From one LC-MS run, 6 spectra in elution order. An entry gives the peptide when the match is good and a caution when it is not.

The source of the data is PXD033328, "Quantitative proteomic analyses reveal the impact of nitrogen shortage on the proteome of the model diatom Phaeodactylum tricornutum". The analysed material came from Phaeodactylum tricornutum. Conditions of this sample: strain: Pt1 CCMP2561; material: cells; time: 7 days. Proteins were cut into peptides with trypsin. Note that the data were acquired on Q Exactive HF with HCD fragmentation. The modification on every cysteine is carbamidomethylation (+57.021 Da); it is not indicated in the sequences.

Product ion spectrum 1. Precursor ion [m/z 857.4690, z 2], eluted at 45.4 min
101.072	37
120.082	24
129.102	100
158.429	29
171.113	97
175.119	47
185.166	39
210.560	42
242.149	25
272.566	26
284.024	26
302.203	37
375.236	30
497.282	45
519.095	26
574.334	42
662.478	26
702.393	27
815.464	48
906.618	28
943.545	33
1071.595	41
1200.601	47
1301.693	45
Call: VALQTEQQLQAQVTR picked at isotope +1 - 99%
Order taken from the database: V1-A2, L3-Q4, T5-E6, Q8-L9, A11-Q12, V13-T14
Peak annotations:
101.072	37	imm Q
120.082	24	n/a
129.102	100	n/a
158.429	29	n/a
171.113	97	b2
175.119	47	y1
185.166	39	n/a
210.560	42	n/a
242.149	25	int(LQ)
272.566	26	n/a
284.024	26	n/a
302.203	37	n/a
375.236	30	y3
497.282	45	n/a
519.095	26	n/a
574.334	42	y5
662.478	26	n/a
702.393	27	y6
815.464	48	n/a
906.618	28	n/a
943.545	33	y8
1071.595	41	y9
1200.601	47	n/a
1301.693	45	y11

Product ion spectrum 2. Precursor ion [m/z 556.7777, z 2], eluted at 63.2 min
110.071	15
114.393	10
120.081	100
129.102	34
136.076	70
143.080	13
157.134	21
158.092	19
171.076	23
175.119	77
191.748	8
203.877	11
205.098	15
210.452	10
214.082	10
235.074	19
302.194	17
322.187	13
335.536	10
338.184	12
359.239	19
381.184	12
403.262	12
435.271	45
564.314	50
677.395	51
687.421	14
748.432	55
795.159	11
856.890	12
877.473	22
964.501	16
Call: M[Oxidation]SEALELFR picked at isotope +1 - 99%
Order taken from the database: none
Peak annotations:
110.071	15	n/a
114.393	10	n/a
120.081	100	imm F
129.102	34	n/a
136.076	70	n/a
143.080	13	n/a
157.134	21	n/a
158.092	19	y1-NH3
171.076	23	b2-CH4SO
175.119	77	y1
191.748	8	n/a
203.877	11	n/a
205.098	15	n/a
210.452	10	n/a
214.082	10	n/a
235.074	19	b2
302.194	17	n/a
322.187	13	y2
335.536	10	n/a
338.184	12	n/a
359.239	19	n/a
381.184	12	n/a
403.262	12	n/a
435.271	45	y3
564.314	50	y4
677.395	51	y5
687.421	14	n/a
748.432	55	y6
795.159	11	n/a
856.890	12	n/a
877.473	22	y7
964.501	16	y8

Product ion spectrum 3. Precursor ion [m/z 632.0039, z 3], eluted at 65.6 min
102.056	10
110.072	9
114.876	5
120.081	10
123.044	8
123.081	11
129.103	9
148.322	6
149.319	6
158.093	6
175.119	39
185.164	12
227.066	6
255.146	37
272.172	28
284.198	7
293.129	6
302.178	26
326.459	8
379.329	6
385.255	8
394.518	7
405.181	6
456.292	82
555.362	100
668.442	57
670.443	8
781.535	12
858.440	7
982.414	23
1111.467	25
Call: LGSHTGGQEDELLVALPR picked at isotope +2 - 90%
Order taken from the database: L1-D10
Peak annotations:
102.056	10	imm E
110.072	9	imm H
114.876	5	n/a
120.081	10	n/a
123.044	8	n/a
123.081	11	n/a
129.103	9	n/a
148.322	6	n/a
149.319	6	n/a
158.093	6	y1-NH3
175.119	39	y1
185.164	12	n/a
227.066	6	n/a
255.146	37	y2-NH3
272.172	28	y2
284.198	7	int(LVA)
293.129	6	n/a
302.178	26	n/a
326.459	8	n/a
379.329	6	n/a
385.255	8	y3
394.518	7	n/a
405.181	6	n/a
456.292	82	y4
555.362	100	y5
668.442	57	y6
670.443	8	n/a
781.535	12	y7
858.440	7	n/a
982.414	23	b10
1111.467	25	b11

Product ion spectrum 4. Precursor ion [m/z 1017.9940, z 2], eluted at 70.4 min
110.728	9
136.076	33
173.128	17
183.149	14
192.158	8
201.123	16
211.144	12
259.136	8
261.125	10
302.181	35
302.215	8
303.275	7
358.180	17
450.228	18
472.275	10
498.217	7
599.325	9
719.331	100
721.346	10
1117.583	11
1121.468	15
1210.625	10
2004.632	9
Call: SIIPIM[Oxidation]LQSEADPGDSSTR picked at isotope +2 - 50%; SIIPIM[Oxidation]LQ[Deamidated]SEADPGDSSTR picked at isotope +1 - 10%
Peak annotations (first sequence):
110.728	9	n/a
136.076	33	n/a
173.128	17	a2
183.149	14	int(IP-CO)
192.158	8	n/a
201.123	16	b2
211.144	12	int(IP)
259.136	8	y2-NH3
261.125	10	int(IM[Oxidation])
302.181	35	n/a
302.215	8	n/a
303.275	7	n/a
358.180	17	int(PIM[Oxidation])
450.228	18	y4
472.275	10	n/a
498.217	7	n/a
599.325	9	int(PIM[Oxidation]LQ)
719.331	100	y7
721.346	10	n/a
1117.583	11	n/a
1121.468	15	y11
1210.625	10	n/a
2004.632	9	n/a

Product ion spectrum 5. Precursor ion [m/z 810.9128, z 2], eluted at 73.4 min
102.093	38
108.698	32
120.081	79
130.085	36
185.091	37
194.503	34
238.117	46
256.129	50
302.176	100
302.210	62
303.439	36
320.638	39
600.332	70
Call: SPAM[Oxidation]PFLPYPENLK picked at isotope +1 - 50%
Peak annotations:
102.093	38	n/a
108.698	32	n/a
120.081	79	imm F
130.085	36	y1-NH3
185.091	37	b2
194.503	34	n/a
238.117	46	b3-H2O
256.129	50	b3
302.176	100	n/a
302.210	62	n/a
303.439	36	n/a
320.638	39	n/a
600.332	70	y5

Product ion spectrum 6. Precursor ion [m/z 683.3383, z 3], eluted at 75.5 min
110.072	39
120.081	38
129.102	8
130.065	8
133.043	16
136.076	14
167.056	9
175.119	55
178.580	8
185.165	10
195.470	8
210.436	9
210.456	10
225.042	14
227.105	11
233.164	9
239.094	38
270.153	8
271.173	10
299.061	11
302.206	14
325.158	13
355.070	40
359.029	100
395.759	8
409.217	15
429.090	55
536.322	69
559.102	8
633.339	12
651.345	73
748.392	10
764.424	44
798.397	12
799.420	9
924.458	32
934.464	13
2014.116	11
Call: VATHPELADSTCLDTFLR picked at isotope +2 - 90%
Order taken from the database: V1-H4, P5-L7, A8-D9, S10-T11, T15-L17
Peak annotations:
110.072	39	imm H
120.081	38	imm F
129.102	8	n/a
130.065	8	n/a
133.043	16	imm C(cam)
136.076	14	n/a
167.056	9	n/a
175.119	55	y1
178.580	8	n/a
185.165	10	n/a
195.470	8	n/a
210.436	9	n/a
210.456	10	n/a
225.042	14	n/a
227.105	11	n/a
233.164	9	n/a
239.094	38	n/a
270.153	8	n/a
271.173	10	y2-NH3
299.061	11	n/a
302.206	14	n/a
325.158	13	n/a
355.070	40	n/a
359.029	100	n/a
395.759	8	n/a
409.217	15	b4
429.090	55	n/a
536.322	69	y4
559.102	8	n/a
633.339	12	y5-H2O
651.345	73	y5
748.392	10	b7
764.424	44	y6
798.397	12	n/a
799.420	9	n/a
924.458	32	y7
934.464	13	b9
2014.116	11	n/a